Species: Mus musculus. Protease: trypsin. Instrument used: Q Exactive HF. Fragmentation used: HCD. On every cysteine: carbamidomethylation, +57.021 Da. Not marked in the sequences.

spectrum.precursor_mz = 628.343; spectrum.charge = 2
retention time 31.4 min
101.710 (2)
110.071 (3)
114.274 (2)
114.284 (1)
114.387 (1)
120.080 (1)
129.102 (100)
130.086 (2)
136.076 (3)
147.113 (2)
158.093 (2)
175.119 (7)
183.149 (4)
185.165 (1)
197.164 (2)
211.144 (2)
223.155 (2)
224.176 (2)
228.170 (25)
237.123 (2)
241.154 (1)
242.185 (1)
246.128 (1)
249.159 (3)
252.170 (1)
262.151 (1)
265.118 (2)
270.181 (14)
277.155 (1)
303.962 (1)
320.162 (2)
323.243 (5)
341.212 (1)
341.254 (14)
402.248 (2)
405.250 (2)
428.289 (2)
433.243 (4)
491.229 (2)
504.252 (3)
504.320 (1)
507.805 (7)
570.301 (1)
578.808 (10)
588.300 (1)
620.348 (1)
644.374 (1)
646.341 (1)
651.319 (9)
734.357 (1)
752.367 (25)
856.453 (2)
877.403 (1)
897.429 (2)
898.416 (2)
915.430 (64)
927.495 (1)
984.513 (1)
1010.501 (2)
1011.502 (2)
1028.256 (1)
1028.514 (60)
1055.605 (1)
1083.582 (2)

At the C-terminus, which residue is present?
Arginine, written R.

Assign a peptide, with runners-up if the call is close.
VKIYTFNQSR (confidence 99%)

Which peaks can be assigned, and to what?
[(915.430, "y7+"), (1028.514, "y8+"), (752.367, "y6+"), (228.170, "b2+"), (341.254, "b3+"), (578.808, "y9++"), (651.319, "y5+"), (175.119, "y1+"), (323.243, "b3-H2O+"), (504.252, "y4+"), (249.159, "int(IY-CO)"), (136.076, "Y immonium"), (237.123, "int(YT-CO)"), (1011.502, "y8-H2O+ isotope"), (265.118, "int(YT)"), (1010.501, "y8-H2O+"), (405.250, "int(KIY)"), (211.144, "b2-NH3+"), (158.093, "y1-NH3+"), (242.185, "int(KI)"), (262.151, "y2+"), (504.320, "b4+"), (734.357, "y6-H2O+"), (277.155, "int(IY)"), (120.080, "F immonium")]

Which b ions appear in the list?
b2, b3 and b4.

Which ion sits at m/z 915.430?
Ion y7+ is the peak at m/z 915.430: the last 7 residues (YTFNQSR), charge 1+.

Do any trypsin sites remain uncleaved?
1; cleavage was missed after K2.

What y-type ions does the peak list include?
y1, y2, y4, y5, y6, y7, y8 and y9.